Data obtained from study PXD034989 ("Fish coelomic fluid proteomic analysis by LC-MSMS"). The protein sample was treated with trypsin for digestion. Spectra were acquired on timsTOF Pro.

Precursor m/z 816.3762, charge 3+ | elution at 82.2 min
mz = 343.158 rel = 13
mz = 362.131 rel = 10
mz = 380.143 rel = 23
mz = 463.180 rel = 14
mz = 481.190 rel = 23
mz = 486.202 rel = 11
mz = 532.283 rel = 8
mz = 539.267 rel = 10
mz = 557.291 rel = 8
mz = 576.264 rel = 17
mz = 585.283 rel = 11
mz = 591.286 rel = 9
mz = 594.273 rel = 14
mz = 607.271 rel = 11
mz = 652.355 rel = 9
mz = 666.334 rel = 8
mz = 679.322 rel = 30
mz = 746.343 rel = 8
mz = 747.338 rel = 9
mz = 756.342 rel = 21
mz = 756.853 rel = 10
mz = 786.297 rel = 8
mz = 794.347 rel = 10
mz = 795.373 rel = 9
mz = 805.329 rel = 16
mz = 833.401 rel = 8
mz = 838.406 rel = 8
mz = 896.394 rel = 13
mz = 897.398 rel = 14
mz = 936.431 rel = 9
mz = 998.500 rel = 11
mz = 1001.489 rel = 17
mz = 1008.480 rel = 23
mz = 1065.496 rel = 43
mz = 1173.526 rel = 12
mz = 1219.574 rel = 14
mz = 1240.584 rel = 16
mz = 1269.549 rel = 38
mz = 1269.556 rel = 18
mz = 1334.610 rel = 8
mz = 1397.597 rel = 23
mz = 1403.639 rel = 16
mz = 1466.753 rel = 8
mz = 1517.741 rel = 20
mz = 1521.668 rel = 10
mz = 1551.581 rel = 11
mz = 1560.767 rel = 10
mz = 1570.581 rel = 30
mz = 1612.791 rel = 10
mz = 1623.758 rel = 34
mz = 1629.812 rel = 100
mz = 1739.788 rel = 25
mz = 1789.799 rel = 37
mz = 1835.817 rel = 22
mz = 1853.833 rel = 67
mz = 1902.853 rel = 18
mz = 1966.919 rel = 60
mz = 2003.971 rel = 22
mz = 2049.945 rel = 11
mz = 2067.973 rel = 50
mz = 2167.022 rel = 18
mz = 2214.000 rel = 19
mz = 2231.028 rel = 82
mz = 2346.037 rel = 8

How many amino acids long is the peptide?
The peptide has 21 residues.

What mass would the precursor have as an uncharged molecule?
Computed: 2446.107 Da. Method: (m/z − 1.00728) × 3.

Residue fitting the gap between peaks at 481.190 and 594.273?
The step is 113.083; leucine or isoleucine (L/I) has residue mass 113.084 and matches it.

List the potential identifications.
TDYTLNDILEGM[Oxidation]GITDM[Oxidation]FTHK, probability 0.99

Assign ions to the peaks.
- 343.16: internal LND
- 362.13: b_3-H2O
- 380.14: b_3
- 463.18: b_4-H2O
- 481.19: b_4
- 532.28: y_4
- 576.26: b_5-H2O
- 594.27: b_5
- 679.32: y_5
- 747.34: y_13-H2O(2+)
- 756.34: y_13(2+)
- 794.35: y_6
- 805.33: b_7-H2O
- 936.43: b_8
- 1008.48: y_8
- 1065.50: y_9
- 1173.53: y_20(2+)
- 1269.56: y_11
- 1560.77: y_14-CH4SO
- 1739.79: y_15
- 1835.82: y_16-H2O
- 1853.83: y_16
- 1966.92: y_17
- 2003.97: y_18-CH4SO
- 2049.95: y_18-H2O
- 2067.97: y_18
- 2167.02: y_19-CH4SO
- 2214.00: y_19-NH3
- 2231.03: y_19
- 2346.04: y_20

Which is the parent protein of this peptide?
Thyroxine-binding globulin (LOC109063184, A0A8C1XCG6, Cyprinus carpio), residues 307 to 327.

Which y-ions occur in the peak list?
y4, y5, y6, y8, y9, y11, y13, y15, y16, y17, y18, y19 and y20.

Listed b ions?
b3, b4, b5 and b8.

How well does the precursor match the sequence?
Since the calculated m/z is 816.3750, the error works out to +1.4 ppm.